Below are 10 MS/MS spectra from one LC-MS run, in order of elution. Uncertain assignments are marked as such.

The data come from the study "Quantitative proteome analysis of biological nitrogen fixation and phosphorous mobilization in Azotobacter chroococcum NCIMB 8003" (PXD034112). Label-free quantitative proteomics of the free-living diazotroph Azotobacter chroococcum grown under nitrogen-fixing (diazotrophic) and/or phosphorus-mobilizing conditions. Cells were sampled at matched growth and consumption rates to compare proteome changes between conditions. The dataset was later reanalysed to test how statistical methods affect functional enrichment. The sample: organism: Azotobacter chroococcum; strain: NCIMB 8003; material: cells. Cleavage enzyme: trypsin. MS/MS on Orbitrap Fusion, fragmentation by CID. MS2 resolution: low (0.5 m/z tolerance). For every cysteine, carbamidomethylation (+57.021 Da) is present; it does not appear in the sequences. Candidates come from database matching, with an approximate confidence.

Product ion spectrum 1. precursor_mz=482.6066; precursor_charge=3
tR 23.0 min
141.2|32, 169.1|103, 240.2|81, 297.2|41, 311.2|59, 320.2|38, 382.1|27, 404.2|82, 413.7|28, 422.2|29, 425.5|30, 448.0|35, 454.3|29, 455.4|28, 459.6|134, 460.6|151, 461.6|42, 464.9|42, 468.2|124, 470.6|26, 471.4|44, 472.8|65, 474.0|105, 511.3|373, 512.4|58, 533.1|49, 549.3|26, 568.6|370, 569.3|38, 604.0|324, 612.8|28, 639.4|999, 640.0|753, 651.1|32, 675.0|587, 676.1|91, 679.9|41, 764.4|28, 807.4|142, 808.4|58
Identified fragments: y5 (511.3), y11++ (568.6), y12++ +A (604.0), y14++ +AA (675.0), b2 +PA (169.1), b3 +A (240.2), b4 +A (311.2), b5 +A (382.1), a2 (141.2), b9++ or y8++ (404.2), y9++ or b10++ (468.2), y6 or b7 (639.4), b9 or y8 (807.4), y5 M+1 (512.4)
Sequence: PAAAAEQPAKPAAPR, confident

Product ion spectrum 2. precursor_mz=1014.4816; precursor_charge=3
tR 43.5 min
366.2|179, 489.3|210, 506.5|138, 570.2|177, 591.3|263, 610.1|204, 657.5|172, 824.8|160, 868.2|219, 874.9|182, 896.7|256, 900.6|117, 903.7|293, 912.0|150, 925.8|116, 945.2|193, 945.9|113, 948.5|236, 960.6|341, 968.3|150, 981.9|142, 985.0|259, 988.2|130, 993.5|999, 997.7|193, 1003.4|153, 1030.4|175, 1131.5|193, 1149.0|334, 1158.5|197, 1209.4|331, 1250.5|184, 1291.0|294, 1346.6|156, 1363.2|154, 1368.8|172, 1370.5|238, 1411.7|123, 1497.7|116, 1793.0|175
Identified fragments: y16++ (903.7), y18++ +AQ[Deamidated] (1003.4), y20++ +YQ (1149.0), b16 (1793.0), b16++ (896.7), b17++ +P (945.2), b18++ +P (993.5), b21++ +SIE (1158.5), y21-NH3++ (1209.4), b6-NH3 (591.3), b12-H2O (1346.6), b18-H2O++ (985.0), y17++ or y8 (968.3)
Sequence: NGFM[Oxidation]AAHYQAQ[Deamidated]QSGQRPPSIEVYDSSR, unlikely; or NGFM[Oxidation]AAHYQAQQSGQ[Deamidated]RPPSIEVYDSSR, unlikely; or NGFM[Oxidation]AAHYQAQQ[Deamidated]SGQRPPSIEVYDSSR, unlikely; or N[Deamidated]GFM[Oxidation]AAHYQAQQSGQRPPSIEVYDSSR, unlikely
Too few site-determining ions to place the modification firmly.

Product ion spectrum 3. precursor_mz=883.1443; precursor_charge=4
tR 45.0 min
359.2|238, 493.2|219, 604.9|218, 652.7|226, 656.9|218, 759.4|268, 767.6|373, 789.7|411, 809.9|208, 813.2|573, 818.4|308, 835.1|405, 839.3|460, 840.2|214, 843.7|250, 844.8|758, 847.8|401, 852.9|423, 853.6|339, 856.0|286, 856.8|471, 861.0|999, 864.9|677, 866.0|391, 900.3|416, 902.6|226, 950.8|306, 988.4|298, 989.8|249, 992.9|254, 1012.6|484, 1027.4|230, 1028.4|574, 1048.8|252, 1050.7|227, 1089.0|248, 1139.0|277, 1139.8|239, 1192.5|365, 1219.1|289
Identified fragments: no assignments
Sequence: no peptide assigned

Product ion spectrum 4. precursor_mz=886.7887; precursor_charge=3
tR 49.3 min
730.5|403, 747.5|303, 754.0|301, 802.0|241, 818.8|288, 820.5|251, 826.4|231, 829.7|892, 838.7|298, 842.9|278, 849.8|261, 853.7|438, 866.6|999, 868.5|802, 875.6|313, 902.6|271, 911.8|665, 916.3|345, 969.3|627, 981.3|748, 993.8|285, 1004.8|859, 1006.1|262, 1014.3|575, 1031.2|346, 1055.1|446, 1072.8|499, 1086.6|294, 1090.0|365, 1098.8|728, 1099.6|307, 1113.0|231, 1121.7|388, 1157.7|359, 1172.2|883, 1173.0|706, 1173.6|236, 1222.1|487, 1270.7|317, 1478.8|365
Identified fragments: y6 (730.5), y7 +V (829.7), y22++ (1222.1), b14 (1478.8)
Sequence: SQVFSTADDNQN[Deamidated]AVTIHVLQGERK, unlikely; or SQ[Deamidated]VFSTADDNQNAVTIHVLQGERK, unlikely; or SQVFSTADDN[Deamidated]QNAVTIHVLQGERK, unlikely; or SQVFSTADDNQ[Deamidated]NAVTIHVLQGERK, unlikely
Too few site-determining ions to place the modification firmly.

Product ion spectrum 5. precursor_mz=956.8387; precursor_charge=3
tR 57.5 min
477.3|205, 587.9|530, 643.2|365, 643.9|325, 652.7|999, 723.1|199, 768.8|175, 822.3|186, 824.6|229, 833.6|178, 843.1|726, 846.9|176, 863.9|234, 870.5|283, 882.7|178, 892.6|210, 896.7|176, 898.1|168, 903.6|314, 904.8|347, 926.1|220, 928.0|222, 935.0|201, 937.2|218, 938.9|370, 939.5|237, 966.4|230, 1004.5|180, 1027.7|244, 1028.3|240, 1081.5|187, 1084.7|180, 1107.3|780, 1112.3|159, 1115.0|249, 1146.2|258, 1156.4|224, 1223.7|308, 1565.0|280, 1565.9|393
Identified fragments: y4 (477.3), y10++ (587.9), y11++ +E (652.7), y16++ (904.8), y20++ (1115.0), y23+++ +ALL (843.1), b8 (833.6), b15 (1565.0)
Sequence: ILDALLPPARQGFGDEPVTREDSNTR with an M+1 precursor, possible

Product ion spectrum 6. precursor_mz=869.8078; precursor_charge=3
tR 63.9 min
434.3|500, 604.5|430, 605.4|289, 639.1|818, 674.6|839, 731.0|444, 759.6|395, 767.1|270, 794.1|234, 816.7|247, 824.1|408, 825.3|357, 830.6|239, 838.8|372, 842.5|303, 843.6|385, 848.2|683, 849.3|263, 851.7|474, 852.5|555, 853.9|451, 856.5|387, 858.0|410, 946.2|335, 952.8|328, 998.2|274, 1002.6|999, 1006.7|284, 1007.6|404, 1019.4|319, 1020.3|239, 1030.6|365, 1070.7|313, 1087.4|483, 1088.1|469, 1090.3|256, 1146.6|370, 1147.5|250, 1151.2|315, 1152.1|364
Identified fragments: y3 +QMR (434.3), y5 +GL (604.5), y10 (1146.6), y19++ (1007.6), b12++ (639.1), b13++ +A (674.6), b14++ +I (731.0), b15++ +G (759.6), b16++ +E (824.1), b20++ (1030.6), b21++ +L (1087.4), b22++ +Q (1151.2), y23-H2O+++ (830.6), y10 M+1 (1147.5)
Sequence: VSHRLTDSPAVLAIGEQDLGLQMR with an M+1 precursor, probable

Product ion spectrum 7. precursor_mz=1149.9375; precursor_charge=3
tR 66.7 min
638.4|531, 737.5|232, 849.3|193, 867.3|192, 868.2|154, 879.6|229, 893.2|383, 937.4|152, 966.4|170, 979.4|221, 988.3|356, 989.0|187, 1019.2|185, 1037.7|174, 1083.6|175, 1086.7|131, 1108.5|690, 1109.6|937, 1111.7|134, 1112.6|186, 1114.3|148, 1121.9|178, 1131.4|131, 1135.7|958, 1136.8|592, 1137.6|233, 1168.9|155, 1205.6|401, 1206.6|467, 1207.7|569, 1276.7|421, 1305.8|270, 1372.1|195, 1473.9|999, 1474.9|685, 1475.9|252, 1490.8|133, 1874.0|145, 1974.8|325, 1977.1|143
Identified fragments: no assignments
Sequence: none found

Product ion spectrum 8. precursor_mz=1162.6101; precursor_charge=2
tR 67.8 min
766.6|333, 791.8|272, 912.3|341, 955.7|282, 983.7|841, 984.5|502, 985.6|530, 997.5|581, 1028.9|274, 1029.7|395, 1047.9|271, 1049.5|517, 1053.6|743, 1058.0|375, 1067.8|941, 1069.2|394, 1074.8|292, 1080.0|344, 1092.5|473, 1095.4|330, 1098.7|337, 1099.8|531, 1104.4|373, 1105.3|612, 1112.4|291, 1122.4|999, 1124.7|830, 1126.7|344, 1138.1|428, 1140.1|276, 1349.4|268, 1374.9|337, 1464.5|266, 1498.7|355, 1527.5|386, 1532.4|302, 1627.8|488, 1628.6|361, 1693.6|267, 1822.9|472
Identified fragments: y8 (983.7), y9 +D (1098.7), y13 (1498.7), y16 +PVK (1822.9), y16++ (912.3), y21++ (1126.7), b11 (1053.6), y8 M+1 (984.5)
Sequence: ATSIGAPVKVEDGDAVVFMNFR with an M+1 precursor, likely

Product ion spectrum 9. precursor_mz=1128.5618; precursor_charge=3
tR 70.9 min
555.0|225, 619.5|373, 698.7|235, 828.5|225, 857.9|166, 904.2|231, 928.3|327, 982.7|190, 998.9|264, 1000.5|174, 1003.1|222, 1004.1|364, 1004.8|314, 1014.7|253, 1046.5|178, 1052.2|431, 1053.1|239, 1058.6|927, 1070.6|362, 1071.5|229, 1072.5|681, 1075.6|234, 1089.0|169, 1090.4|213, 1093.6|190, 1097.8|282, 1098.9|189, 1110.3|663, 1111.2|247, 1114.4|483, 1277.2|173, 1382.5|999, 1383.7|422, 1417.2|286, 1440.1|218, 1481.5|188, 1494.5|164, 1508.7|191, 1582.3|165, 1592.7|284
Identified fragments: y9 (1046.5), y21++ (1277.2), y23++ +PL (1382.5), b5 (619.5), b9 (1072.5), b18++ (1090.4), b24++ (1440.1), y12-H2O (1494.5), y13-NH3 (1592.7), y18-H2O++ (1089.0)
Sequence: DKFDIPLKDDELETLPFYRPDENSPEMK with an M+2 precursor, likely

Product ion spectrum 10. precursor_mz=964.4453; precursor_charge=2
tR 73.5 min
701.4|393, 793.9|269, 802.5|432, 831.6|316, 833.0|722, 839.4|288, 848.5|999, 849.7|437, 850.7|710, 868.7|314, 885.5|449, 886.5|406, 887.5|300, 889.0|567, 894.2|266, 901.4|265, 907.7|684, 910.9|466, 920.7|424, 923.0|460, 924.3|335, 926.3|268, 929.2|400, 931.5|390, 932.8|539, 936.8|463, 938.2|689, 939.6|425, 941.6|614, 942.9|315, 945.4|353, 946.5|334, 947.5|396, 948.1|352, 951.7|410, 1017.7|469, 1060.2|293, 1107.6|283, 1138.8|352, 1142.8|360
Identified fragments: y6 (701.4), y7 +T (802.5), b8 (939.6), b9-H2O (1107.6)
Sequence: DYVVM[Oxidation]LSDWTDENPAR with an M+1 precursor, possible